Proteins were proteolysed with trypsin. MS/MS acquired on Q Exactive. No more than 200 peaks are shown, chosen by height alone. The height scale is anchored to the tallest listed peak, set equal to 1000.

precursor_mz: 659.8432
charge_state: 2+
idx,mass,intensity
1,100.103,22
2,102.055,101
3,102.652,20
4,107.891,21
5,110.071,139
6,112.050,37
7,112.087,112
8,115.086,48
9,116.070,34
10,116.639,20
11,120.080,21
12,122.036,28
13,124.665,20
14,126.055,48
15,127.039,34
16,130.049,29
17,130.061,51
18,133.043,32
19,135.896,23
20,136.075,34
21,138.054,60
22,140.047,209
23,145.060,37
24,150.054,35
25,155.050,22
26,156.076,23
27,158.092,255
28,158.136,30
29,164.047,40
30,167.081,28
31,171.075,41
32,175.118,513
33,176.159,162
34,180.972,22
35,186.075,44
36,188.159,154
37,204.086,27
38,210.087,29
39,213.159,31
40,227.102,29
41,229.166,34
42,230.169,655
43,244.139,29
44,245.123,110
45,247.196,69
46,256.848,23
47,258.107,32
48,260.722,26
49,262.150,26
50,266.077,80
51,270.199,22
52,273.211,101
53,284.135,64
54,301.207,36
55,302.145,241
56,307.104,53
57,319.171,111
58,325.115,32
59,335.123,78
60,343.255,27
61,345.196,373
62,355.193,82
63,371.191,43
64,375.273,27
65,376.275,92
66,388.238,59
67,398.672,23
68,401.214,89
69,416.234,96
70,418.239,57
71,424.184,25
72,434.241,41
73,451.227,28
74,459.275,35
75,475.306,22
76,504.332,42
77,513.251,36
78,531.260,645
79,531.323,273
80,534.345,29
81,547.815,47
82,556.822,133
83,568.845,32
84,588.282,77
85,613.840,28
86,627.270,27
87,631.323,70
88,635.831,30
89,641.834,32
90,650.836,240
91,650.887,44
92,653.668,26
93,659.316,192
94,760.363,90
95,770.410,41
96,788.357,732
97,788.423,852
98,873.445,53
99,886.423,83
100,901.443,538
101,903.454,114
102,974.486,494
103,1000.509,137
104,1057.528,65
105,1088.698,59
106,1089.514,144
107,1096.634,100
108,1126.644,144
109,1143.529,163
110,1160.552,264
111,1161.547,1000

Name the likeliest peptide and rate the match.
(+229.16)-DADGAELVGSR (0.99)

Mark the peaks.
102.06 (imm(E)); 112.09 (imm(R-NH3)); 145.06 (internal GS); 158.09 (y1-NH3); 175.12 (y1); 213.16 (internal LV); 230.17 (intact tag); 244.14 (y2-H2O); 245.12 (y2-NH3); 258.11 (internal GAE); 262.15 (y2); 302.15 (y3-NH3); 319.17 (y3); 345.20 (b1); 371.19 (internal GAEL); 388.24 (a2); 401.21 (y4-NH3); 416.23 (b2); 418.24 (y4); 513.25 (b3-H2O); 531.26 (b3); 531.32 (y5); 588.28 (b4); 650.84 (prec-H2O++); 760.36 (a6); 770.41 (y8-H2O); 788.36 (b6); 788.42 (y8); 873.45 (a7); 886.42 (y9-NH3); 901.44 (b7); 903.45 (y9); 974.49 (y10); 1000.51 (b8); 1057.53 (b9)

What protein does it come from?
Thyroglobulin type-1 domain-containing protein (NEMVEDRAFT_v1g113598, A7SCV6), residues 170 to 180.